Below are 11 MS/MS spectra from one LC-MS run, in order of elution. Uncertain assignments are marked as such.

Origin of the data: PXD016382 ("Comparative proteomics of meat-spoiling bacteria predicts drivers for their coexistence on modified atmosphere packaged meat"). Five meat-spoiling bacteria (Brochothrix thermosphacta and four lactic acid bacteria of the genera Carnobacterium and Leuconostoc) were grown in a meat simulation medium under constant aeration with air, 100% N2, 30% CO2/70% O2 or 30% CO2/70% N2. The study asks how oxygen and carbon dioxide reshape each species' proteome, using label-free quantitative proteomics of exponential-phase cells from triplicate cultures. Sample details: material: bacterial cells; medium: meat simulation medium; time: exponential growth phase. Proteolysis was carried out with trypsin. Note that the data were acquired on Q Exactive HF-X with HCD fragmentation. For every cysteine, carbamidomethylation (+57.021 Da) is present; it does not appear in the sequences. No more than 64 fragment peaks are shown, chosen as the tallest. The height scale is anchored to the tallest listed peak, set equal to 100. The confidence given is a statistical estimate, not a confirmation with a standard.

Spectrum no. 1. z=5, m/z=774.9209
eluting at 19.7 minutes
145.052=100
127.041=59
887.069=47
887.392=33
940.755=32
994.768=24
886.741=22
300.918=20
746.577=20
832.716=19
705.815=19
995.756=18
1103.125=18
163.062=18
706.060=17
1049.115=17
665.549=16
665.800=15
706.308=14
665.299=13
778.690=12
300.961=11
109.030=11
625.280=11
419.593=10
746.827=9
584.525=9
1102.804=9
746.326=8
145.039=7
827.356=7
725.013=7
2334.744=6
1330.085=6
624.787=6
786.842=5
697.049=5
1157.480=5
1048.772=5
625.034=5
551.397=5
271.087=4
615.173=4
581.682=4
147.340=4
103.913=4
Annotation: no assignments
First choice: not identified
Measured neutral mass: 3869.568 Da

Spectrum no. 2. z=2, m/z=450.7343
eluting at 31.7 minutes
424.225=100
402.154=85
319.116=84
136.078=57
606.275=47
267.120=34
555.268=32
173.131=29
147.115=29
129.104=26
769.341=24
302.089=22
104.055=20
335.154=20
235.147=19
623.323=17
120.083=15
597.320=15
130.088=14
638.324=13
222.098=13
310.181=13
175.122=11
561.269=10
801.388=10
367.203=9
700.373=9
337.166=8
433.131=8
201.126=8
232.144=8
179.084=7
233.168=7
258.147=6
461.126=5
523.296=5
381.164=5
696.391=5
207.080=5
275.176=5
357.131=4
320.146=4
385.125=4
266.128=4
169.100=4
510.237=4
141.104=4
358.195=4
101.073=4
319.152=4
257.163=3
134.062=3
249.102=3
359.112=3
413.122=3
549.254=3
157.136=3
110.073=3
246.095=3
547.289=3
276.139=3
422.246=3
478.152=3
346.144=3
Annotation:
147.12: y(1)
275.18: y(2)
422.25: y(3)
523.30: y(4)
638.32: y(5)
801.39: y(6)
129.10: y(1)-H2O
130.09: y(1)-NH3
257.16: y(2)-H2O
258.15: y(2)-NH3
235.15: a(2)
101.07: immonium Q
120.08: immonium F
136.08: immonium Y
First choice: VYDTFQK (0.98)
Elemental formula: C42H61N9O13; Calculated mass: 899.4389 Da; Error: +16.8 ppm; From protein: 3'-5' exonuclease DinG (dinG, A0A7Z8CY97); Location: 273-279; Organism: Carnobacterium divergens; Measured neutral mass: 899.454 Da; Order taken from the database: none

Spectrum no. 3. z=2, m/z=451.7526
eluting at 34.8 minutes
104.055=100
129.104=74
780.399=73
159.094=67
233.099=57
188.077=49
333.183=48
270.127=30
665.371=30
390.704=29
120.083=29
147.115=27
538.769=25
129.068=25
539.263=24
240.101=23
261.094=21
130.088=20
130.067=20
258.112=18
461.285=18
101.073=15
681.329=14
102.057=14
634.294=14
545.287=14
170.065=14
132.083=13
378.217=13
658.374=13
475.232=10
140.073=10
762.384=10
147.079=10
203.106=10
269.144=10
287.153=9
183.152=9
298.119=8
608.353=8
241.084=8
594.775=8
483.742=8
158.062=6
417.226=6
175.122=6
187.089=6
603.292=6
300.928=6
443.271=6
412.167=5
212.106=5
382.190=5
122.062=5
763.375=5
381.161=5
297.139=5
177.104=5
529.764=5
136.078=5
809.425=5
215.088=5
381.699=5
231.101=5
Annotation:
175.12: y(1)
417.23: y(4)
545.29: y(5)
658.37: y(6)
378.22: y(7) 2+
101.07: immonium Q
120.08: immonium F
First choice: FPLQANGR (0.90)
Elemental formula: C40H63N13O11; Calculated mass: 901.4770 Da; Error: +15.1 ppm; From protein: Dihydrolipoyl dehydrogenase (lpdA, A0A7Z8G4T7); Location: 381-388; Organism: Carnobacterium divergens; Measured neutral mass: 901.491 Da; Order taken from the database: A5-G7

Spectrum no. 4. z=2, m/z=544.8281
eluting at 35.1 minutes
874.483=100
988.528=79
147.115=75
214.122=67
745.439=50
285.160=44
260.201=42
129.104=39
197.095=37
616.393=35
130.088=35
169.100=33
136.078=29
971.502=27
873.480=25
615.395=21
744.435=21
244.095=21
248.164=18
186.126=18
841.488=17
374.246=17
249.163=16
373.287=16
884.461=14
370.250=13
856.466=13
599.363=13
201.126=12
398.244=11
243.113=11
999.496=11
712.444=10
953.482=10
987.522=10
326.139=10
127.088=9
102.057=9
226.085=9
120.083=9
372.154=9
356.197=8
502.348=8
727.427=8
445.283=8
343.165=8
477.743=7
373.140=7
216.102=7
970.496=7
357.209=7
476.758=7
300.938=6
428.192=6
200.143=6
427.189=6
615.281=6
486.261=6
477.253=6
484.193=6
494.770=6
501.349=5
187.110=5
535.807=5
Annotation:
147.12: y(1)
248.16: y(2)
599.36: b(5)
712.44: b(6)
841.49: b(7)
129.10: y(1)-H2O
130.09: y(1)-NH3
102.06: immonium E
First choice: RISEILETK (0.85)
Elemental formula: C47H85N13O16; Calculated mass: 1087.6237 Da; Error: +16.4 ppm; From protein: ABC transporter ATP-binding protein/permease (MX635_11705, A0AAW8RHD1); Location: 304-312; Organism: Carnobacterium divergens; Measured neutral mass: 1087.642 Da; Order taken from the database: R1-I5

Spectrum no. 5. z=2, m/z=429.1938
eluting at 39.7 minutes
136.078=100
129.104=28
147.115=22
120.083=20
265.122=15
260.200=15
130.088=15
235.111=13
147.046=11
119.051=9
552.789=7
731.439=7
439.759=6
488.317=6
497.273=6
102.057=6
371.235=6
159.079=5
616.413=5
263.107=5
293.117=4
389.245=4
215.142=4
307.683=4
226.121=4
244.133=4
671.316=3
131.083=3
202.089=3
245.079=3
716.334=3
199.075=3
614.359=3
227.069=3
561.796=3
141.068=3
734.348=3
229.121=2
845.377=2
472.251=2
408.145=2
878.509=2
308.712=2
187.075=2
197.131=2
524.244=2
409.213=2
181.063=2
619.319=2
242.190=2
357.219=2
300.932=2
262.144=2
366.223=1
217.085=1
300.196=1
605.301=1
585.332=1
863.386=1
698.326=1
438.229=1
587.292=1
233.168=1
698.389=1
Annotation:
147.12: y(1)
262.14: y(2)
409.21: y(3)
524.24: y(4)
671.32: y(5)
187.08: b(2)
129.10: y(1)-H2O
130.09: y(1)-NH3
244.13: y(2)-H2O
159.08: a(2)
102.06: immonium E
120.08: immonium F
First choice: GEFDFDK (0.85)
Elemental formula: C39H52N8O14; Calculated mass: 856.3603 Da; Error: +14.9 ppm; Measured neutral mass: 856.373 Da; Order taken from the database: G1-E2

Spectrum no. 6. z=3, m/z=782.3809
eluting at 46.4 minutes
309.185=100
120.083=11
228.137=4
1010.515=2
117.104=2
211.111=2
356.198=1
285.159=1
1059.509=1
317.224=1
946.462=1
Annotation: no assignments
First choice: no reliable match
Measured neutral mass: 2344.121 Da

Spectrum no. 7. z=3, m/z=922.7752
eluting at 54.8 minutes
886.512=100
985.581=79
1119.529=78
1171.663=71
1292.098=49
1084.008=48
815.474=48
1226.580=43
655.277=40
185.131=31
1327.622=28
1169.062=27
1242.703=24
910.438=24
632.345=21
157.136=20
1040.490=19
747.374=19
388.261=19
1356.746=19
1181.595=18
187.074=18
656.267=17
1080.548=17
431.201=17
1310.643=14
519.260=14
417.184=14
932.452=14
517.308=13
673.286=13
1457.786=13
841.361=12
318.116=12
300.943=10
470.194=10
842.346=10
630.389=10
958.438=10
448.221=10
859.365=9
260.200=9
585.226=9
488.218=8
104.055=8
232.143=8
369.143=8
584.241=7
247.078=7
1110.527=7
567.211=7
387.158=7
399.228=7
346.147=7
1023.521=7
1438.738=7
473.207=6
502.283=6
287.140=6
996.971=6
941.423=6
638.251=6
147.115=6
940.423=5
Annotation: no assignments
First choice: no confident match
Measured neutral mass: 2765.304 Da

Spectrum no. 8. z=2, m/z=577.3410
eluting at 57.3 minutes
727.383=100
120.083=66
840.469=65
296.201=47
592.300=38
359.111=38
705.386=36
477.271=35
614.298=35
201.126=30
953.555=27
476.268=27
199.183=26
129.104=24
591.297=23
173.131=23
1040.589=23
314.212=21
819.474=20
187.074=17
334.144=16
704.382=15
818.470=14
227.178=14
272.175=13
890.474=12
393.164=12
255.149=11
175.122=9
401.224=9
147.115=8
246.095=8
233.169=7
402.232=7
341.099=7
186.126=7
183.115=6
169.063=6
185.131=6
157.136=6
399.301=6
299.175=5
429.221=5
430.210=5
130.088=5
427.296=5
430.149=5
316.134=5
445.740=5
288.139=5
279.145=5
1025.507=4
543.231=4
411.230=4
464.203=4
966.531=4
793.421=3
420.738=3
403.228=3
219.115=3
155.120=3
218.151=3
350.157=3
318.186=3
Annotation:
175.12: y(1)
272.18: y(2)
840.47: y(7)
420.74: y(7) 2+
953.56: y(8)
1040.59: y(9)
201.13: b(2)
314.21: b(3)
255.15: y(2)-NH3
183.12: b(2)-H2O
296.20: b(3)-H2O
173.13: a(2)
First choice: LSLPDKLDPR (0.75)
Measured neutral mass: 1152.667 Da
Likely co-fragmented peptide: EGFLLDGFPR (2+), giving b(2) 187.07, b(3) 334.14, y(4) 476.27, y(5) 591.30, y(6) 704.38

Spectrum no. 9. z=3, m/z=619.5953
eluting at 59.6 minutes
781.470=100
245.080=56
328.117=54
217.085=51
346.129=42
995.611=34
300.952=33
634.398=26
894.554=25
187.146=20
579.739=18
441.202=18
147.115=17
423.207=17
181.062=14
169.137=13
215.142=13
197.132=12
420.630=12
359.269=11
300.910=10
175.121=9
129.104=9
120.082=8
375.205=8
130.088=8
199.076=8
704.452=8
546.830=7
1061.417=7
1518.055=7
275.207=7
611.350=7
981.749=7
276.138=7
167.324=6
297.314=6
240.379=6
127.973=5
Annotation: no assignments
First choice: unidentified
Measured neutral mass: 1855.764 Da

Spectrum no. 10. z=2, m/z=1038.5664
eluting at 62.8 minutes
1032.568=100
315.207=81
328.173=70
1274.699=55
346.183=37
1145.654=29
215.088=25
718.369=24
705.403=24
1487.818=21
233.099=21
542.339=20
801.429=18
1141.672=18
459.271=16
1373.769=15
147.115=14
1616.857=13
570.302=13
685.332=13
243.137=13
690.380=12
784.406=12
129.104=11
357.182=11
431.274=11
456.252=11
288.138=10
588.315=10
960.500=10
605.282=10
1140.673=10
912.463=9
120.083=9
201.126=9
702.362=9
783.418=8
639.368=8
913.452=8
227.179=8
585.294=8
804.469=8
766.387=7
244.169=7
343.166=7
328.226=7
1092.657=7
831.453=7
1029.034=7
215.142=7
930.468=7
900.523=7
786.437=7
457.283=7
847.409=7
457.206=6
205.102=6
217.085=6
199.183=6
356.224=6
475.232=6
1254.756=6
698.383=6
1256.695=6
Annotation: no assignments
First choice: none found
Measured neutral mass: 2075.118 Da

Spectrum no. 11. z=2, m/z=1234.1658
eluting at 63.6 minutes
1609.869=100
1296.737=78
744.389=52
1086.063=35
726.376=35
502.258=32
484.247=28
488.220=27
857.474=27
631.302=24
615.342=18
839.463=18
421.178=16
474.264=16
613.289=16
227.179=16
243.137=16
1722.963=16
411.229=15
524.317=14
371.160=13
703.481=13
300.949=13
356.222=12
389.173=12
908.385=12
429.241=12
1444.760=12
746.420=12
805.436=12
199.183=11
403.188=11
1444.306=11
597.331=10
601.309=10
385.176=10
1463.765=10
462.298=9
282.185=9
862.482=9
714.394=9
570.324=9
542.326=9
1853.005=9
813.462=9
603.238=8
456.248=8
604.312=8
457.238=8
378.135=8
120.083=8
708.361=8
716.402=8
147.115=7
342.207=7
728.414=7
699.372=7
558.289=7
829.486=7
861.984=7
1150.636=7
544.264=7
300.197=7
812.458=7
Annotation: no assignments
First choice: no reliable match
Measured neutral mass: 2466.317 Da